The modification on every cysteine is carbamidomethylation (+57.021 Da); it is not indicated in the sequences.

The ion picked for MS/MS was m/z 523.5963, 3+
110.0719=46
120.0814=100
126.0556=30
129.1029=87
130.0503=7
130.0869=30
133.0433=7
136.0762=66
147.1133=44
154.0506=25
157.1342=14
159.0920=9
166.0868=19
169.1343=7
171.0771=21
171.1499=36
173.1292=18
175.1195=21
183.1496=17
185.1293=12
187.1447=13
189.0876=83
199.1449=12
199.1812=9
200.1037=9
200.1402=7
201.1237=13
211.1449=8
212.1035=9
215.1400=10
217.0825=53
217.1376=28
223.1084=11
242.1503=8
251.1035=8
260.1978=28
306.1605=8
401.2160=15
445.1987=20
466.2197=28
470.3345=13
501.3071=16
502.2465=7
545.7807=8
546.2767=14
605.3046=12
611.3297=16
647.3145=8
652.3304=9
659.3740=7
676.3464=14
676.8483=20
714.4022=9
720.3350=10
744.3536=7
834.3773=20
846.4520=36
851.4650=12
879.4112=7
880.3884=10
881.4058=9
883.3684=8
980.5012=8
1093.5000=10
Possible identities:
#1 SEMIQEHDEPILK | secure, 99%
Mods: none
Theoretical neutral mass: 1567.7552 Da
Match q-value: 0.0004
Neutral mass: 1567.767 Da
Peaks accounted for:
110.0719=46 [immonium H]
120.0814=100 [none]
126.0556=30 [none]
129.1029=87 [y1-H2O+]
130.0503=7 [none]
130.0869=30 [y1-NH3+]
133.0433=7 [none]
136.0762=66 [none]
147.1133=44 [y1+]
154.0506=25 [none]
157.1342=14 [none]
159.0920=9 [none]
166.0868=19 [none]
169.1343=7 [none]
171.0771=21 [none]
171.1499=36 [none]
173.1292=18 [none]
175.1195=21 [none]
183.1496=17 [none]
185.1293=12 [none]
187.1447=13 [y3++]
189.0876=83 [a2+]
199.1449=12 [none]
199.1812=9 [none]
200.1037=9 [none]
200.1402=7 [none]
201.1237=13 [none]
211.1449=8 [none]
212.1035=9 [none]
215.1400=10 [none]
217.0825=53 [b2+]
217.1376=28 [none]
223.1084=11 [none]
242.1503=8 [none]
251.1035=8 [none]
260.1978=28 [y2+]
306.1605=8 [none]
401.2160=15 [none]
445.1987=20 [none]
466.2197=28 [none]
470.3345=13 [y4+]
501.3071=16 [none]
502.2465=7 [none]
545.7807=8 [y9-H2O++]
546.2767=14 [y9-NH3++]
605.3046=12 [none]
611.3297=16 [y10++]
647.3145=8 [none]
652.3304=9 [none]
659.3740=7 [none]
676.3464=14 [none]
676.8483=20 [y11++]
714.4022=9 [y6+]
720.3350=10 [none]
744.3536=7 [none]
834.3773=20 [none]
846.4520=36 [none]
851.4650=12 [y7+]
879.4112=7 [none]
880.3884=10 [none]
881.4058=9 [none]
883.3684=8 [none]
980.5012=8 [y8+]
1093.5000=10 [none]

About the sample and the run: Organism(s): Nematostella vectensis. The study asks how abiotic stress affects venom (toxin) production in the sea anemone Nematostella vectensis from populations along a latitudinal cline. For proteomics, female polyps from a Massachusetts and a North Carolina population were exposed to a combined stress (heat, salinity, UV) or kept at control conditions, and their proteomes were compared by label-free quantification, with control and stress samples run in pairs and technical triplicates. Sample conditions: material: whole polyps (3 females pooled); strain: North Carolina population; treatment: control (20 °C, normal conditions). The proteins had been digested by trypsin. The fragmentation method was HCD, and the measurements were made on Q Exactive.